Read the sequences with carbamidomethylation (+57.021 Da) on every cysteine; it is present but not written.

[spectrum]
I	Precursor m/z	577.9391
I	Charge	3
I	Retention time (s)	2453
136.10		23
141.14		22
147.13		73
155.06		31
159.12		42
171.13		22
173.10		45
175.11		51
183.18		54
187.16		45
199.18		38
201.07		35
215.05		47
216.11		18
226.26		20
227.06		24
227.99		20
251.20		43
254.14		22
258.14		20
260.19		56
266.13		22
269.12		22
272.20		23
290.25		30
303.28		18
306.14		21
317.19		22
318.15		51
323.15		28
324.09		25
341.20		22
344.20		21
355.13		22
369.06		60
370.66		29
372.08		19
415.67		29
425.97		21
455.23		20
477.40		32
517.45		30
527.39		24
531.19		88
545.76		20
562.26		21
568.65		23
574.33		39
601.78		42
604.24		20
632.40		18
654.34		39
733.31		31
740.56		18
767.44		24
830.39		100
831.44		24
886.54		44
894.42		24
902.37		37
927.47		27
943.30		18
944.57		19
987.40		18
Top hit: IHPEPPCAPTTPSGDR [0.99]
Chemical formula: C73H114N22O25S
Theoretical neutral mass: 1730.8046 Da
Error: -5.3 ppm
Explained intensity: 26%
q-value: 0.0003
Precursor neutral mass: 1730.795 Da
Residues whose order the peaks leave open: I1-H2, P3-P5, P6-A8, P12-G14
Annotated peaks:
175.11  y1
251.20  b2
266.13  y5^2+
290.25  y2
415.67  y8^2+
531.19  y5 or y10^2+
574.33  b5
601.78  b11^2+
632.40  y6
733.31  y7
830.39  y8
902.37  b8

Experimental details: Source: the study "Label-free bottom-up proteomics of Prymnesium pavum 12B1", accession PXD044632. Taxonomy: Prymnesium parvum. Proteolytic enzyme: trypsin. These are HCD spectra acquired on Orbitrap Fusion. Expect fragment mass errors of up to 0.5 m/z.